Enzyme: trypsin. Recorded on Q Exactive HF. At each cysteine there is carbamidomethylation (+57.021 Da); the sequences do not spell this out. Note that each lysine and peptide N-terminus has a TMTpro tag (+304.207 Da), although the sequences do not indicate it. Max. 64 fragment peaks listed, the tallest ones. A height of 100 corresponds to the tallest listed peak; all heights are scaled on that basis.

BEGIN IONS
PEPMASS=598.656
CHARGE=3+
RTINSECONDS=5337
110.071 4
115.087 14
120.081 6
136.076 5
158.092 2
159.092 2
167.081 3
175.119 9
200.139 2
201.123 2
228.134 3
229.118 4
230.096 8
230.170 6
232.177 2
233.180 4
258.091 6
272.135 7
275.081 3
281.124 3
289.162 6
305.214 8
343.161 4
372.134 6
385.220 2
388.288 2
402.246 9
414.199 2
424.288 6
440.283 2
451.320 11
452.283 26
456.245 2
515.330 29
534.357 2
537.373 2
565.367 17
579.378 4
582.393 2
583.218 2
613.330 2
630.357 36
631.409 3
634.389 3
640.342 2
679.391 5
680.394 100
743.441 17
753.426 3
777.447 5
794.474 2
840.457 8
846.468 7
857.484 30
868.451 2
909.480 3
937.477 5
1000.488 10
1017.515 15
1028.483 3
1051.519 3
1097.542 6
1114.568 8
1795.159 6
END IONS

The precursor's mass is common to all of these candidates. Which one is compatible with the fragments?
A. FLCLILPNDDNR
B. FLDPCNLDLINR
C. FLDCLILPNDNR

B, FLDPCNLDLINR.

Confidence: confident, 99%
Annotated peaks:
* 175.12 = y1
* 289.16 = y2
* 402.25 = y3
* 515.33 = y4
* 630.36 = y5
* 743.44 = y6
* 857.48 = y7
* 1017.52 = y8
* 1114.57 = y9
* 452.28 = b1
* 565.37 = b2
* 680.39 = b3
* 777.45 = b4
* 937.48 = b5
* 1051.52 = b6
* 158.09 = y1-NH3
* 272.14 = y2-NH3
* 385.22 = y3-NH3
* 613.33 = y5-NH3
* 840.46 = y7-NH3
* 1000.49 = y8-NH3
* 1097.54 = y9-NH3
* 424.29 = a1
* 537.37 = a2
* 909.48 = a5
* 200.14 = NL-CO internal
* 201.12 = LD-CO internal
* 228.13 = NL internal
* 229.12 = LD internal
* 230.10 = PC-CO internal
* 258.09 = PC internal
* 275.08 = CN internal
* 343.16 = NLD internal
* 372.13 = PCN internal
* 456.25 = NLDL internal
* 120.08 = F immonium
* 305.21 = tag ion